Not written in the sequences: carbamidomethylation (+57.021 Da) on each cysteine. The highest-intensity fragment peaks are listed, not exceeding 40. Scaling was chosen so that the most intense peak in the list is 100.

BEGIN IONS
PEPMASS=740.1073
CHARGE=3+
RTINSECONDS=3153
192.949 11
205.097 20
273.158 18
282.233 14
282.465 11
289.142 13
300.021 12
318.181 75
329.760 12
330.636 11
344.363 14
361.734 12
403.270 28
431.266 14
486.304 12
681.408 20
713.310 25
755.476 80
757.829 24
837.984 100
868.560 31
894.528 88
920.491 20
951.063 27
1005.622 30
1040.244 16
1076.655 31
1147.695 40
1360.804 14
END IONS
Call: FGLILGTGVNVAAHLPVTLIGR - 90%
PTMs: none
Elemental formula: C103H172N28O26
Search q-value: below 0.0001
Source protein: Phosphotransferase (CTHT_0041180, G0SA67)
Location: 266-287
Organism: Chaetomium thermophilum
Stretches of unproven order: F1-G2, G6-V9, N10-V11, P16-R22
Ion assignments:
m/z 205.097: b2
m/z 318.181: b3
m/z 403.270: a4
m/z 431.266: b4
m/z 755.476: y7
m/z 837.984: y17(2+)
m/z 868.560: y8
m/z 894.528: y18(2+)
m/z 951.063: y19(2+)
m/z 1005.622: y9
m/z 1076.655: y10
m/z 1147.695: y11
m/z 1360.804: y13

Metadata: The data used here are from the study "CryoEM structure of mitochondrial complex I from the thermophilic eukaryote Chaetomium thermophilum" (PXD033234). The sample material stems from Thermochaetoides thermophila. Conditions of this sample: material: purified mitochondrial complex I. enzyme=trypsin. Instrument and fragmentation method: Orbitrap Fusion Lumos, HCD.